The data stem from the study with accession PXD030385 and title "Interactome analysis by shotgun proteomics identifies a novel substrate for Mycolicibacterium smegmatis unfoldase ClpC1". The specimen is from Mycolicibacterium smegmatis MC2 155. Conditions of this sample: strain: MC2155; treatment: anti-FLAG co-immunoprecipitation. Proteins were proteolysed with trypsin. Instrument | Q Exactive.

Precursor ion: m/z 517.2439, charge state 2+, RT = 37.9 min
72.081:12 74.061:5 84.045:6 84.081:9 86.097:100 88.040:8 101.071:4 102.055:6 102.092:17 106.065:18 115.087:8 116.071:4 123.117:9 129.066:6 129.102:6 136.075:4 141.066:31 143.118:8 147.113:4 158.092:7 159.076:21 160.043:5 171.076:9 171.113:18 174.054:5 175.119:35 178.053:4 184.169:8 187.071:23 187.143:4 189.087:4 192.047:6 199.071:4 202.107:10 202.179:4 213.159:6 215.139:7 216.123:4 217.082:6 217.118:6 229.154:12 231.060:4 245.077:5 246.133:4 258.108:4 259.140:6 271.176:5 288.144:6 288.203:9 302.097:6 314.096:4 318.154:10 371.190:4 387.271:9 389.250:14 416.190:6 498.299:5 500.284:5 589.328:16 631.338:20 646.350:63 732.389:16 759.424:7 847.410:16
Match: ADDTDEVIR
Reliability: very high
Formula: C41H68N12O19 | Calculated mass: 1032.4724 Da | Share of listed intensity explained: 43%
Assignments: 72.081 (imm V); 74.061 (imm T); 84.045 (imm E-H2O); 86.097 (imm L/I); 88.040 (imm D); 102.055 (imm E); 158.092 (y1-NH3); 159.076 (a2); 175.119 (y1); 187.071 (b2); 271.176 (y2-NH3); 288.203 (y2); 302.097 (b3); 387.271 (y3); 498.299 (y4-H2O); 631.338 (y5); 732.389 (y6); 847.410 (y7)